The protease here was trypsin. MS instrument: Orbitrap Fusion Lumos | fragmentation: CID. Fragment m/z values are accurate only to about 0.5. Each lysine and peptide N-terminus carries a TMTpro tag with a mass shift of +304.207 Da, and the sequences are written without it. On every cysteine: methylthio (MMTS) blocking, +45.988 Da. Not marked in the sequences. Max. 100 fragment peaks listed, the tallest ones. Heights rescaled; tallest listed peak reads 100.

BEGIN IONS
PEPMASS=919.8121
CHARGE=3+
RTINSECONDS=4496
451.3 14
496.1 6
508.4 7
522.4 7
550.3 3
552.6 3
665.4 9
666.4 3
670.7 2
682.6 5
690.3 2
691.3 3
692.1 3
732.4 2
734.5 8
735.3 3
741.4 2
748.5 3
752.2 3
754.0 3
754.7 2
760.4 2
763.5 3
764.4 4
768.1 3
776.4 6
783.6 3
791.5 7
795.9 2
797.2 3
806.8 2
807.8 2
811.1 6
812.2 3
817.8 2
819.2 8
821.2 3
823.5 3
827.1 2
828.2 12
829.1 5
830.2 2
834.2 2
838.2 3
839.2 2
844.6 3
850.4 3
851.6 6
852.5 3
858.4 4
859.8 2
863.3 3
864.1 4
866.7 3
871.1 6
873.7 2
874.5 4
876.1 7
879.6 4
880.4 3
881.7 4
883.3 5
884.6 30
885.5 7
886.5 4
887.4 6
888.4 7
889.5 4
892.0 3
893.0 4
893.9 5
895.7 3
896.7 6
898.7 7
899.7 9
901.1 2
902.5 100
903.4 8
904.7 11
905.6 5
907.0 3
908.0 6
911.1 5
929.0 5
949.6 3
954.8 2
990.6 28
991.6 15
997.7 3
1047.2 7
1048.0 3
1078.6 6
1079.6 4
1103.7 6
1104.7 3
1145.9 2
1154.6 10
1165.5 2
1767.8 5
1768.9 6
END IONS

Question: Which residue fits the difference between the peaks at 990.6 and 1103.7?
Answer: The interval measures 113.1 and matches leucine or isoleucine (L/I), residue mass 113.1.

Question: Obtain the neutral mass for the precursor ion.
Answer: 2756.414 Da, i.e. (m/z − 1.00728) × 3.

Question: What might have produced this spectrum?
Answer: SLSEEVESSESGELPEVDVK [99%]

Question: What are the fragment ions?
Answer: y1 (451.3), y3 (665.4), y3 isotope (666.4), b10++ (691.3), b13++ (828.2), b14++ (884.6), y14++ (904.7), b6 (949.6), y6 (990.6), y6 isotope (991.6), b7 (1078.6), b7 isotope (1079.6), y7 (1103.7), b8 (1165.5), b14 (1767.8), b14 isotope (1768.9)

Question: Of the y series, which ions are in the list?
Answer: y1, y3, y6, y7 and y14.

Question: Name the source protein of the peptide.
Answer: A-kinase anchor protein 11 (AKAP11, Q9UKA4), residues 1169 to 1188.